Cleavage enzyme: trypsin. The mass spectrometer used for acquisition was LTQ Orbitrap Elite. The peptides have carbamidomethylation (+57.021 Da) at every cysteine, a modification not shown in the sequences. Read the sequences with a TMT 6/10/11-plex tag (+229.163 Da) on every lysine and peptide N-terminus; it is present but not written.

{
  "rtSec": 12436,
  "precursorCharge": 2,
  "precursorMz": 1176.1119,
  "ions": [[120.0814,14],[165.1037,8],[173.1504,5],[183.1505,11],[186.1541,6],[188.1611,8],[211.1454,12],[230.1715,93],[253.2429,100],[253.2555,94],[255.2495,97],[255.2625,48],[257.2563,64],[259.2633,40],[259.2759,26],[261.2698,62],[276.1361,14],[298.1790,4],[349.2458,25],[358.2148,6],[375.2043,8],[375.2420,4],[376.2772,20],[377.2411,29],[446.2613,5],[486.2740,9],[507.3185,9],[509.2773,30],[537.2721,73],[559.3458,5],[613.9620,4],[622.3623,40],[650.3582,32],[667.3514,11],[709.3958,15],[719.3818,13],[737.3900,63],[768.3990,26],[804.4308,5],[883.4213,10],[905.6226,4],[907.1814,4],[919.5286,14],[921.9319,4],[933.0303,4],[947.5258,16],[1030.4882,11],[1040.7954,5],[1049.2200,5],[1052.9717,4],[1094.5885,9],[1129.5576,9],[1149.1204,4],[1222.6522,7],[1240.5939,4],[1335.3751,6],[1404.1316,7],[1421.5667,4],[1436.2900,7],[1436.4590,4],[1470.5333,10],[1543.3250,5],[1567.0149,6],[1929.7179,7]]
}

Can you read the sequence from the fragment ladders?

In neutral form, the 2+ precursor at m/z 1176.1119 has a mass of 2350.209 Da.

From the C-terminus, the y series, with water plus one proton (19.018) as its origin:
y1 376.2772: +357.2594 = K(+229.16)
y2 507.3185: +131.0413 = M
y3 667.3514: +160.0329 = C(+57.02)
y4 768.3990: +101.0476 = T
y5 883.4213: +115.0223 = D
y6 1030.4882: +147.0669 = F
y7 1129.5576: +99.0694 = V
From the end of the y ladder to the whole peptide (MH+): 1221.66 = a stretch of undetermined residues

b ions, from the N-terminus, starting at a proton (1.007):
b1 377.2411: +376.2338 = F with the terminal +229.16
b2 537.2721: +160.0310 = C(+57.02)
b3 650.3582: +113.0861 = L/I
b4 737.3900: +87.0318 = S
b6 947.5258: +210.1358 = maybe L/I + P; order not shown
b7 1094.5885: +147.0627 = F
b8 1222.6522: +128.0637 = Q

That gives FCLS<gap 210.1358>FQVFDTCMK; these steps do not settle the rest. Each L may be isoleucine.

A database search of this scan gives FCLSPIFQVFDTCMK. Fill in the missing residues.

210.1358 Da is PI, whose residues add up to 210.137.
Whole peptide: calculated 2350.193 Da, measured 2350.209.

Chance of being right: 0.99
Identified fragments:
  230.1715 cleaved tag
  537.2721 b_2
  737.3900 b_4
  622.3623 a_3
  650.3582 b_3
  509.2773 a_2
  377.2411 b_1
  768.3990 y_4
  349.2458 a_1
  376.2772 y_1
  947.5258 b_6
  709.3958 a_4
  919.5286 a_6
  120.0814 immonium F
  719.3818 b_4-H2O
  667.3514 y_3
  1030.4882 y_6
  883.4213 y_5
  1129.5576 y_7
  1094.5885 b_7
  486.2740 internal PIFQ
  507.3185 y_2
  375.2043 internal FQV
  1222.6522 b_8
  358.2148 internal PIF
  1240.5939 y_8-NH3
  298.1790 internal LSP